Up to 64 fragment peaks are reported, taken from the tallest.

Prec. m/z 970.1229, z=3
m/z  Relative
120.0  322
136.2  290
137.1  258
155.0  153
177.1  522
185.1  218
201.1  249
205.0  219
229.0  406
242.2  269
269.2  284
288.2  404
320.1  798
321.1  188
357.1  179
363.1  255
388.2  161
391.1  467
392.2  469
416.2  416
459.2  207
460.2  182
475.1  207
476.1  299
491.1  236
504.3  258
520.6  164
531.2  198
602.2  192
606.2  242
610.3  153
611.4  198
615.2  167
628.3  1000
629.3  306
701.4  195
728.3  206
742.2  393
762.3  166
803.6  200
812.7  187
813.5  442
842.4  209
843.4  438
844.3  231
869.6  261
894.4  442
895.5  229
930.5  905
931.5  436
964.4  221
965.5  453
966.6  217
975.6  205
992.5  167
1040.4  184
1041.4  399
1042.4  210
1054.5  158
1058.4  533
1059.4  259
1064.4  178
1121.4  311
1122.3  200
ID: GFDALGYQEHIDYDIIQSTNPDFNK[Label:13C(6)15N(2)]
ID confidence: confident
Not ruled out: none close
PTMs: a heavy SILAC label on K25; Calculated monoisotopic mass: 2907.3443 Da; Share of listed intensity explained: 51%; Bonds covered: 15 of 24; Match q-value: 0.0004; Organism: Saccharomyces cerevisiae; Neutral mass: 2907.347 Da; Order not shown by the fragments: G1-F2, G6-D14
Explained peaks: 155.0 -> y1, 269.2 -> y2, 416.2 -> y3, 531.2 -> y4, 628.3 -> y5, 742.2 -> y6, 843.4 -> y7, 930.5 -> y8, 1058.4 -> y9, 205.0 -> b2, 320.1 -> b3, 391.1 -> b4, 504.3 -> b5, 812.7 -> b14(2+), 869.6 -> b15(2+), 610.3 -> y5-H2O, 1040.4 -> y9-H2O, 1041.4 -> y9-NH3, 177.1 -> a2, 120.0 -> immonium F, 136.2 -> immonium Y, 629.3 -> y5 13C, 844.3 -> y7 13C, 931.5 -> y8 13C, 1042.4 -> y9-NH3 13C, 1059.4 -> y9 13C

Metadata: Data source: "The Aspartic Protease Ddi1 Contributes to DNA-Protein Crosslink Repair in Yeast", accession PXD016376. The sample was prepared from Saccharomyces cerevisiae. Sample conditions: material: chromatin fraction. Cleavage enzyme: trypsin. MS instrument: Orbitrap Fusion | fragmentation: HCD. Fragment m/z values are accurate only to about 0.5.